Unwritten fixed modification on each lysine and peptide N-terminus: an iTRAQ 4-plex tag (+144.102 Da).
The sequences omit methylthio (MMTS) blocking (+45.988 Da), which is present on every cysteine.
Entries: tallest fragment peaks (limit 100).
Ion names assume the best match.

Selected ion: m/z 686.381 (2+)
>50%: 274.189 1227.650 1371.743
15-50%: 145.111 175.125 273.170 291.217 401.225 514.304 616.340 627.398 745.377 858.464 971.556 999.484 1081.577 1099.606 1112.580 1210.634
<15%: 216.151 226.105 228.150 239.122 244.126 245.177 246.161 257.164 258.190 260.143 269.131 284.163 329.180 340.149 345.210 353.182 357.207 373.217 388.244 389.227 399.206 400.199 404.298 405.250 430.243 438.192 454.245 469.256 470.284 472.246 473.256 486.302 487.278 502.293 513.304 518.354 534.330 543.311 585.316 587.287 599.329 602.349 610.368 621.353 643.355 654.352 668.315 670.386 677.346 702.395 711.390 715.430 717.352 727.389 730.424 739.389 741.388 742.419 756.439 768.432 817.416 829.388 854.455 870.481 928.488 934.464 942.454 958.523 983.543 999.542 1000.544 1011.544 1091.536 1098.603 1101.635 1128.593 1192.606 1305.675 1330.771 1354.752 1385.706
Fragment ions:
| m/z | ion |
|---|---|
| 274.19 | y2 |
| 502.29 | y4 |
| 616.34 | y5 |
| 745.38 | y6 |
| 858.46 | y7 |
| 971.56 | y8 |
| 1099.61 | y9 |
| 273.17 | b1 |
| 401.23 | b2 |
| 514.30 | b3 |
| 627.40 | b4 |
| 756.44 | b5 |
| 870.48 | b6 |
| 1098.60 | b8 |
| 257.16 | y2-NH3 |
| 610.37 | b4-NH3 |
| 1081.58 | b8-NH3 |
| 245.18 | a1 |
| 145.11 | cleaved tag |
Candidates, best first:
- QQILENLDVR (near certain)
Modifications: only the fixed ones; Molecular formula: C56[13C]3H102N17[15N]O19; Monoisotopic mass: 1370.7640 Da; Species: Acidithiobacillus ferrooxidans

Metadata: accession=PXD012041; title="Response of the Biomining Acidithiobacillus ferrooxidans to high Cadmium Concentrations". The sample was sourced from Acidithiobacillus ferrooxidans ATCC 53993. Recorded for this sample: strain: ATCC 53993; material: cells; itraq mix: control (114), adapted to 100 mM CdSO4 (115), 60 min shock in 75 mM CdSO4 (116). The protease used was trypsin. Note that the instrument was TripleTOF 5600.